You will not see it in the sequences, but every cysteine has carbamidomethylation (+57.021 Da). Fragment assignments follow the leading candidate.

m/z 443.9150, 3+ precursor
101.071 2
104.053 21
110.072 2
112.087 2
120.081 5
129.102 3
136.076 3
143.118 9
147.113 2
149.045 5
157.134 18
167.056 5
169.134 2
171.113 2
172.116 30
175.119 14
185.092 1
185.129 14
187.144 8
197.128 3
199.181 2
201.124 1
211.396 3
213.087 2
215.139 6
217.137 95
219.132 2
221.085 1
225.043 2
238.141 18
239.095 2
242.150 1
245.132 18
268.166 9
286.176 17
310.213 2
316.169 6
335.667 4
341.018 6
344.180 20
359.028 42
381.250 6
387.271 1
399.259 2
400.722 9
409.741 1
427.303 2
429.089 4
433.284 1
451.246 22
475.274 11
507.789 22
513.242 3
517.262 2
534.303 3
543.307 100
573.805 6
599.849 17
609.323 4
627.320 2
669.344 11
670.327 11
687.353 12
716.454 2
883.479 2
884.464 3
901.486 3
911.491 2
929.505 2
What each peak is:
y1 +R: 175.119
y4 +GSR: 475.274
y4^2: 238.141
y6 +PD: 687.353
y6^2: 344.180
y7^2 +L: 400.722
y8 +T: 901.486
y8^2: 451.246
y9^2 +I: 507.789
y10^2 +A: 543.307
y11^2 +I: 599.849
b2 +MI: 245.132
b3 +A: 316.169
y6-H2O: 669.344
y6-NH3: 670.327
y6-NH3^2: 335.667
y8-H2O: 883.479
y8-NH3: 884.464
y10-H2O^2: 534.303
a2: 217.137
internal IA-CO: 157.134
internal PD-CO: 185.092
internal IA: 185.129
internal IT-CO: 187.144
internal IT-H2O: 197.128
internal PD: 213.087
internal IT: 215.139
internal AIT-H2O: 268.166
internal AIT: 286.176
internal IAIT: 399.259
internal PDGSR: 513.242
immonium M: 104.053
immonium R-NH3: 112.087
Peptide matches: {"MIAITLPDGSRR": "almost certain, 99%"}
PTMs: none
Theoretical neutral mass: 1328.7235 Da
Mass error: -0.2 ppm
Bond coverage: 8 of 11
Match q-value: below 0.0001
From protein: Threonine--tRNA ligase (thrS, Q0KBZ3)
Species: Cupriavidus necator

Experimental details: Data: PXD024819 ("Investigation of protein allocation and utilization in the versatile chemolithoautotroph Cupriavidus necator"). The origin of the sample is Cupriavidus necator H16. Conditions of this sample: strain: H16 (DSM 428); genome: GCA_000009285.2; material: whole cells; setting: chemostat steady state; medium: minimal medium, ammonium limitation (fructose carbon source); dilution rate: 0.20 per hour. The sample was digested using trypsin. Note that the data were acquired on Q Exactive HF with HCD fragmentation.